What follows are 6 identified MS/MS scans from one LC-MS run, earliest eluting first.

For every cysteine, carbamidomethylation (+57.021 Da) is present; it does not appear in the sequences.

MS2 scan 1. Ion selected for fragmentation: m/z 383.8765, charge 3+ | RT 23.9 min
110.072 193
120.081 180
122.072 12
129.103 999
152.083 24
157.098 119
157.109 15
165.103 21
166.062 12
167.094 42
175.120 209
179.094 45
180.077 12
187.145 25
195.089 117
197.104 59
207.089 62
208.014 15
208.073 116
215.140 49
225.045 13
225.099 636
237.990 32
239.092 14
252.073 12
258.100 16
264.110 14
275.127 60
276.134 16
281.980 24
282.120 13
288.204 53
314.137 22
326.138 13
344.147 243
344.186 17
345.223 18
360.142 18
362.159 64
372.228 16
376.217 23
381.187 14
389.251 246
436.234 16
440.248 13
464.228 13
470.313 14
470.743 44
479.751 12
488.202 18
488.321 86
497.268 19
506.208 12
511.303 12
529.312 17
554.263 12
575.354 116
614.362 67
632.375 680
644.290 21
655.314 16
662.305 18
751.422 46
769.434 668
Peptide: GVSHHGSVTIR
Conf.: 0.99
Annotated peaks: y1+ 175.12 | y2+ 288.20 | y3+ 389.25 | y4+ 488.32 | y5+ 575.35 | y6+ 632.38 | y7+ 769.43 | y9++ 497.27 | b2+ 157.10 | b4+ 381.19 | b7+ 662.31 | y1-H2O+ 157.11 | y3-NH3+ 372.23 | y4-H2O+ 470.31 | y6-H2O+ 614.36 | y7-H2O+ 751.42 | y7-H2O++ 376.22 | b7-H2O+ 644.29 | a2+ 129.10 | internal HG-CO 167.09 | internal TI-CO 187.15 | internal HG 195.09 | internal SH-CO 197.10 | internal SH-H2O 207.09 | internal TI 215.14 | internal SH 225.10 | internal HGS-H2O 264.11 | internal HH 275.13 | internal HGS 282.12 | internal SHH-H2O 344.15 | internal SHH 362.16 | imm. H 110.07

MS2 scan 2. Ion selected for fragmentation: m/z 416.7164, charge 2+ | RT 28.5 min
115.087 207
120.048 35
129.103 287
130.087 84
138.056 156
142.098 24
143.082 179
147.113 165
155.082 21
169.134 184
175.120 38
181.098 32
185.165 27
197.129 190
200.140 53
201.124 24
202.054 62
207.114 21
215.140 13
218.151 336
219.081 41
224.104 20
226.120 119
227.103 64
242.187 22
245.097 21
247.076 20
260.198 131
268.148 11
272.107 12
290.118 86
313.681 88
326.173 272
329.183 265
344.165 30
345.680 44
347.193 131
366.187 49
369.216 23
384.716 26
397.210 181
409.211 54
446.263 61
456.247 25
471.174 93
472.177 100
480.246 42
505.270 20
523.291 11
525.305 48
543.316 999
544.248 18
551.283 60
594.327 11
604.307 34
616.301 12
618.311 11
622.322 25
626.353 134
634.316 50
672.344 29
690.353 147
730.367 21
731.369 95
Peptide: AAM[+15.9949]PVEAK
Conf.: 0.99
Annotated peaks: y1+ 147.11 | y2+ 218.15 | y3+ 347.19 | y4+ 446.26 | y5+ 543.32 | y6+ 690.35 | y6++ 345.68 | b2+ 143.08 | b3+ 290.12 | y1-H2O+ 129.10 | y1-NH3+ 130.09 | y2-H2O+ 200.14 | y2-NH3+ 201.12 | y3-H2O+ 329.18 | y5-H2O+ 525.31 | y6-CH4SO+ 626.35 | y6-H2O+ 672.34 | y6-CH4SO++ 313.68 | b3-CH4SO+ 226.12 | b3-H2O+ 272.11 | b6-CH4SO+ 551.28 | b7-CH4SO+ 622.32 | a2+ 115.09 | precursor-CH4SO++ 384.72 | internal PV-CO 169.13 | internal PV 197.13 | internal AM[+15.9949] 219.08 | internal M[+15.9949]P 245.10 | internal PVE 326.17 | internal M[+15.9949]PV 344.17 | internal PVEA 397.21

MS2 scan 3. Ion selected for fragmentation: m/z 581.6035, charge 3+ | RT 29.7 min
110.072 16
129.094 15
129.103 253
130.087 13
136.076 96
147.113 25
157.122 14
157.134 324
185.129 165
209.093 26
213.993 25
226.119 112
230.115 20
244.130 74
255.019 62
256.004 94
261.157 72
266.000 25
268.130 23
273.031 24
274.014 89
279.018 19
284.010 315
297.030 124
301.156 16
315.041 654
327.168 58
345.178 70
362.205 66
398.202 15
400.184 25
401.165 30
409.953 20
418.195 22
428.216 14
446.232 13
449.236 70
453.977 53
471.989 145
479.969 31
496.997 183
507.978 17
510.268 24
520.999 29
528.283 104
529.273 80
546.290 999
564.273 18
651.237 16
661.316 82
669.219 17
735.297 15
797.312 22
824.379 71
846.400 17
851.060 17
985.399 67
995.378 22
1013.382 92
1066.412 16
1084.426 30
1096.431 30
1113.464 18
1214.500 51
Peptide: LATDKTQ[+0.9840]CYDPSTNK
Conf.: 0.99
Annotated peaks: y1+ 147.11 | y2+ 261.16 | y3+ 362.21 | y4+ 449.24 | y5+ 546.29 | y6+ 661.32 | y7+ 824.38 | y9+ 1113.46 | y10+ 1214.50 | b2+ 185.13 | y1-H2O+ 129.10 | y1-NH3+ 130.09 | y2-NH3+ 244.13 | y3-NH3+ 345.18 | y5-H2O+ 528.28 | y9-NH3+ 1096.43 | a2+ 157.13 | internal PSTN 400.18 | imm. Y 136.08

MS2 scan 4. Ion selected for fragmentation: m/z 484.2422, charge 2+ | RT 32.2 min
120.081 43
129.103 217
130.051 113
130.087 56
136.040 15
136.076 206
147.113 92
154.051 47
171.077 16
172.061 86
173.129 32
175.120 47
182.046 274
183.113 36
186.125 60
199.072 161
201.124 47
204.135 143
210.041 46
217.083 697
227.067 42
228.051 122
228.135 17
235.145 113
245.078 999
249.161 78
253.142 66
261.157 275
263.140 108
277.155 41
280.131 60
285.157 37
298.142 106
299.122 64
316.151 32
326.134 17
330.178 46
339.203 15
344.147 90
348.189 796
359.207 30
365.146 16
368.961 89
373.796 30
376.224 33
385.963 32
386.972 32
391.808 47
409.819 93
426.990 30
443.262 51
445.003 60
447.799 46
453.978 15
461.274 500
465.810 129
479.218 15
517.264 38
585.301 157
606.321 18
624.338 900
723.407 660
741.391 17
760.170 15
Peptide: N[+0.9840]EVYISGGK
Conf.: 0.99
Annotated peaks: y1+ 147.11 | y2+ 204.14 | y3+ 261.16 | y4+ 348.19 | y5+ 461.27 | y6+ 624.34 | y7+ 723.41 | b2+ 245.08 | b3+ 344.15 | y1-H2O+ 129.10 | y1-NH3+ 130.09 | y2-H2O+ 186.13 | y4-H2O+ 330.18 | y5-H2O+ 443.26 | y6-H2O+ 606.32 | b2-H2O+ 227.07 | b2-NH3+ 228.05 | b3-H2O+ 326.13 | a2+ 217.08 | a3+ 316.15 | internal IS-CO 173.13 | internal IS-H2O 183.11 | internal IS 201.12 | internal VY-CO 235.15 | internal YI-CO 249.16 | internal VY 263.14 | internal YI 277.16 | internal VYI 376.22 | imm. Y 136.08

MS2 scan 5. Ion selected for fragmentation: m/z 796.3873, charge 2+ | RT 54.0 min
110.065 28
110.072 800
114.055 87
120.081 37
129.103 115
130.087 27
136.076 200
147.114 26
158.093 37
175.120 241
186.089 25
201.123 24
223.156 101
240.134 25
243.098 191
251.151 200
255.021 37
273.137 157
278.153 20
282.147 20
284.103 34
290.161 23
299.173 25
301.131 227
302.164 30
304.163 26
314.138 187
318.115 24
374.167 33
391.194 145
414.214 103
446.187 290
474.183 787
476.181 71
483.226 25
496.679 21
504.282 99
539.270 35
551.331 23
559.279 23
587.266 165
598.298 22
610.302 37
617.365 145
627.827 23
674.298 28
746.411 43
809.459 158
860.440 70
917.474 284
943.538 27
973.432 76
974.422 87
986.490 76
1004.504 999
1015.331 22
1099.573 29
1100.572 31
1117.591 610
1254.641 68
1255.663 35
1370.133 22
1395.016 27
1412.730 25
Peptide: [+43.0058]-MYHLSGNEIISER
Conf.: 0.90
Annotated peaks: y1+ 175.12 | y2+ 304.16 | y3+ 391.19 | y4+ 504.28 | y5+ 617.37 | y6+ 746.41 | y8+ 917.47 | y9+ 1004.50 | y10+ 1117.59 | y11+ 1254.64 | y11++ 627.83 | y1-NH3+ 158.09 | y3-NH3+ 374.17 | y9-H2O+ 986.49 | y10-H2O+ 1099.57 | y10-NH3+ 1100.57 | internal LS 201.12 | internal HL-CO 223.16 | internal HL 251.15 | internal YH-CO 273.14 | internal YH 301.13 | internal YHL 414.21 | imm. H 110.07 | imm. Y 136.08

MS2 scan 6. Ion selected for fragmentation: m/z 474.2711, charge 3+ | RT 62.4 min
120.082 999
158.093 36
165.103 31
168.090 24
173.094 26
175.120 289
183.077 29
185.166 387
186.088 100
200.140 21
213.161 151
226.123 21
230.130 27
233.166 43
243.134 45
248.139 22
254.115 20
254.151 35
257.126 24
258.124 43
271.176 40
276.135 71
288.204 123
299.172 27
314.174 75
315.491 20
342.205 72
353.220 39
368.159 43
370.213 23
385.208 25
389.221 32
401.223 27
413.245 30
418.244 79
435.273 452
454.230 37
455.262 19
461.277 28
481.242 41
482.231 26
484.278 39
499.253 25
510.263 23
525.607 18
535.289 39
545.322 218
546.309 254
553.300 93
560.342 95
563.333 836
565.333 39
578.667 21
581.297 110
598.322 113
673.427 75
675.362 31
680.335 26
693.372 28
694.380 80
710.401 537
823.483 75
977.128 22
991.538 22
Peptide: VLEAANLFQFLR
Conf.: 0.99
Annotated peaks: y1+ 175.12 | y2+ 288.20 | y3+ 435.27 | y4+ 563.33 | y5+ 710.40 | y6+ 823.48 | b2+ 213.16 | b3+ 342.21 | b4+ 413.25 | b5+ 484.28 | b6+ 598.32 | y1-NH3+ 158.09 | y2-NH3+ 271.18 | y3-NH3+ 418.24 | y4-H2O+ 545.32 | y4-NH3+ 546.31 | y5-NH3+ 693.37 | y8-NH3+ 991.54 | b6-NH3+ 581.30 | b7-NH3+ 694.38 | a2+ 185.17 | internal AN 186.09 | internal LE 243.13 | internal FQ-CO 248.14 | internal AAN 257.13 | internal FQ 276.14 | internal ANL 299.17 | internal LEA 314.17 | internal LEAA 385.21 | internal LFQ 389.22 | imm. F 120.08

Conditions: Species sampled: Homo sapiens. The digesting enzyme was trypsin. Precursor fragmentation: HCD.